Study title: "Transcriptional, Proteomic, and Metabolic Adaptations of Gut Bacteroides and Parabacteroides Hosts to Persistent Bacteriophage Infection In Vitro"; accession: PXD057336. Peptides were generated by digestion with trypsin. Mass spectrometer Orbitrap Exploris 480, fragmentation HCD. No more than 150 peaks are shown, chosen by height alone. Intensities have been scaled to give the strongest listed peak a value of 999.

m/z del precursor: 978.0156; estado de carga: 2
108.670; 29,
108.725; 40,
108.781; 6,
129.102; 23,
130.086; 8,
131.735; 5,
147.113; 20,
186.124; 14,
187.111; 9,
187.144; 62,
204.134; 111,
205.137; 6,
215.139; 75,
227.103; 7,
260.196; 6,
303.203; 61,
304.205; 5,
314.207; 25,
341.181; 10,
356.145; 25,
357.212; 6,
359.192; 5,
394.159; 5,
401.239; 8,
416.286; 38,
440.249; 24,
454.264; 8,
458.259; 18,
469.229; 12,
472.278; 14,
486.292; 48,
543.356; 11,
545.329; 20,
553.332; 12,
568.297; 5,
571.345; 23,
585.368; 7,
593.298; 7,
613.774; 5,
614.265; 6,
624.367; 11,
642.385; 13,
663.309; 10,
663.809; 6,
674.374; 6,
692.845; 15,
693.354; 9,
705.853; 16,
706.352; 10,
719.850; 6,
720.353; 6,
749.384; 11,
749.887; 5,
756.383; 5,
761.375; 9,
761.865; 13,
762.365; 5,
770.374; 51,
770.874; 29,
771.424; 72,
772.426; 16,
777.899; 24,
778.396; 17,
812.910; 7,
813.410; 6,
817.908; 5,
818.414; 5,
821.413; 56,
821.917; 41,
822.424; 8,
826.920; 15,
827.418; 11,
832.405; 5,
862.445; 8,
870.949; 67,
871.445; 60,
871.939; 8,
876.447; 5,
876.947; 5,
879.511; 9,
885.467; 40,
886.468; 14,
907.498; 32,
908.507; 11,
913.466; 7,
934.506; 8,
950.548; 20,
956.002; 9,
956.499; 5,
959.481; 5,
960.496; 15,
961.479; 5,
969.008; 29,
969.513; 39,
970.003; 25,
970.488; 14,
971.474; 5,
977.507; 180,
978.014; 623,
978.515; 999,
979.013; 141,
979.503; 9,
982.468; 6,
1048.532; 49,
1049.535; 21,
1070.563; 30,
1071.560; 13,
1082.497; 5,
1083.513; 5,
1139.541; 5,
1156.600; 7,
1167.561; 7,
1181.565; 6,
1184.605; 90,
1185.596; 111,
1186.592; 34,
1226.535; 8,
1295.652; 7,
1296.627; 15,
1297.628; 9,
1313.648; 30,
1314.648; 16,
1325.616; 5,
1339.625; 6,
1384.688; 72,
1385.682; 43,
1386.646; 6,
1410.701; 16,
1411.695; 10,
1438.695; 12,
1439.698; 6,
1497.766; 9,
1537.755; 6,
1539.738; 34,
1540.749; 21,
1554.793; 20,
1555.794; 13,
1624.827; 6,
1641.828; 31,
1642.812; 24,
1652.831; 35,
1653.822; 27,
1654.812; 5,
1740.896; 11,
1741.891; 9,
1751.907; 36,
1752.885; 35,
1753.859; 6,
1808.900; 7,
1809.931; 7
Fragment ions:
mz,ion
147.113,y1 +K
204.134,y2 +G
303.203,y3 +V
416.286,y4 +L
545.329,y5 +E
674.374,y6 +E
771.424,y7 +P
885.467,y8 +N
1048.532,y9 +Y
1185.596,y10 +H
593.298,y10++
1313.648,y11 +Q
1384.688,y12 +A
692.845,y12++
1497.766,y13 +I
749.384,y13++
1554.793,y14 +G
777.899,y14++
1641.828,y15 +S
821.413,y15++
1740.896,y16 +V
870.949,y16++
215.139,b2 +TI
314.207,b3 +V
401.239,b4 +S
458.259,b5 +G
571.345,b6 +I
642.385,b7 +A
907.498,b9 +QH
1070.563,b10 +Y
1184.605,b11 +N
1410.701,b13 +PE
705.853,b13++
1539.738,b14 +E
770.374,b14++
1652.831,b15 +L
826.920,b15++
1751.907,b16 +V
876.447,b16++
129.102,y1-H2O
130.086,y1-NH3
186.124,y2-H2O
1296.627,y11-NH3
1537.755,y14-NH3
440.249,b5-H2O
553.332,b6-H2O
624.367,b7-H2O
761.375,b14-H2O++
761.865,b14-NH3++
817.908,b15-H2O++
187.144,a2
1624.827,a15
969.008,precursor-H2O++
978.014,precursor++
227.103,int(PE)
356.145,int(PEE)
357.212,int(IVSG)
469.229,int(PEEL)
568.297,int(PEELV)
205.137,y2 isotope
304.205,y3 isotope
706.352,b13++ isotope
749.887,y13++ isotope
762.365,b14-NH3++ isotope
770.874,b14++ isotope
772.426,y7 isotope
778.396,y14++ isotope
818.414,b15-H2O++ isotope
821.917,y15++ isotope
822.424,y15++ 2nd isotope
827.418,b15++ isotope
871.445,y16++ isotope
871.939,y16++ 2nd isotope
876.947,b16++ isotope
886.468,y8 isotope
908.507,b9 isotope
969.513,precursor-H2O++ isotope
978.515,precursor++ isotope
979.013,precursor++ 2nd isotope
1049.535,y9 isotope
1071.560,b10 isotope
1186.592,y10 isotope
1297.628,y11-NH3 isotope
1314.648,y11 isotope
1385.682,y12 isotope
1411.695,b13 isotope
1540.749,b14 isotope
1555.794,y14 isotope
1653.822,b15 isotope
1654.812,b15 2nd isotope
1741.891,y16 isotope
Assignment: TIVSGIAQHYNPEELVGK
Posterior probability: 99%
Mods: none | Theoretical neutral mass: 1954.0160 Da | Precursor mass error: +0.3 ppm | Explained intensity: 84% | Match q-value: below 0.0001